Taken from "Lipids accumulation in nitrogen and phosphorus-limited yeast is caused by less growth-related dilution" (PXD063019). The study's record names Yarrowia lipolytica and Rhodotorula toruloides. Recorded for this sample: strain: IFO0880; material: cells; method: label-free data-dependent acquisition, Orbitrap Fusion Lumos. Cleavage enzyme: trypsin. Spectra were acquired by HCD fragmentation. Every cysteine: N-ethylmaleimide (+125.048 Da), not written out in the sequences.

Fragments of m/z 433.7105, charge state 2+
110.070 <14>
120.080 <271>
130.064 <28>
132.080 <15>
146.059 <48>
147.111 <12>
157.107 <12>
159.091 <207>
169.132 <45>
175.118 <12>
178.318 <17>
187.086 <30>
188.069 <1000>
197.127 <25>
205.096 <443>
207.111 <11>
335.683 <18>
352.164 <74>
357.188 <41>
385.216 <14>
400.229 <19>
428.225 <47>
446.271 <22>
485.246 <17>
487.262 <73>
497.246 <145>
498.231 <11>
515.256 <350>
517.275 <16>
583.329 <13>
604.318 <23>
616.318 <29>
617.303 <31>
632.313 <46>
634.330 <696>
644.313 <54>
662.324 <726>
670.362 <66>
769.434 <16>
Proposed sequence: RAEASFW - fairly high, 95%
Mods: none
Mass error: -2.1 ppm
Observed mass: 865.406 Da
Peptide ends: one end was not made by the enzyme
Identified fragments:
b6: 662.324
a6: 634.330
y1: 205.096
b5: 515.256
immonium F: 120.080
immonium W: 159.091
b5-H2O: 497.246
y2: 352.164
a5: 487.262
b6-H2O: 644.313
b4: 428.225
b3: 357.188
y1-H2O: 187.086
a4: 400.229
b5-NH3: 498.231